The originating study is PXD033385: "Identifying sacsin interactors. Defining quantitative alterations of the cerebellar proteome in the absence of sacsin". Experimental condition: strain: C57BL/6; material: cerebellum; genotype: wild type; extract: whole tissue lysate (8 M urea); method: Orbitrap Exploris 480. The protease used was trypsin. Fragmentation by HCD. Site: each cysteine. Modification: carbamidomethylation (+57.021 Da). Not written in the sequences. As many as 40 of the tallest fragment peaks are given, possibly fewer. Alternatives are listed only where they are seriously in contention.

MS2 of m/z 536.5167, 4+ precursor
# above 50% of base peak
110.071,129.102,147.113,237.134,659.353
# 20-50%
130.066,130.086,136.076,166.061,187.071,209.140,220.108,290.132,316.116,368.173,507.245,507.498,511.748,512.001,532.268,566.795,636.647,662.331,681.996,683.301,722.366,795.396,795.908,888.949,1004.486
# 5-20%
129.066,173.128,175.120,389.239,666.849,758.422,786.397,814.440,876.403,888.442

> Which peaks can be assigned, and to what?
  110.071 imm H
  129.102 y(1)-H2O
  130.066 y(2)-NH3 2+
  130.086 y(1)-NH3
  147.113 y(1)
  209.140 a(2)
  237.134 b(2)
  368.173 b(3)
  389.239 y(3)
  511.748 y(16) 4+
  512.001 y(16) 4+ isotope
  566.795 y(9) 2+
  666.849 y(11) 2+
  681.996 y(16) 3+
  683.301 b(5)
  722.366 y(12)-NH3 2+
  786.397 y(13)-H2O 2+
  795.396 y(13) 2+
  876.403 y(7)
  888.442 y(14) 2+
  888.949 y(14) 2+ isotope
  1004.486 y(8)

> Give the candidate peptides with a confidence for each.
- VHMWEQTVKKDENEIEK (near certain, 99%)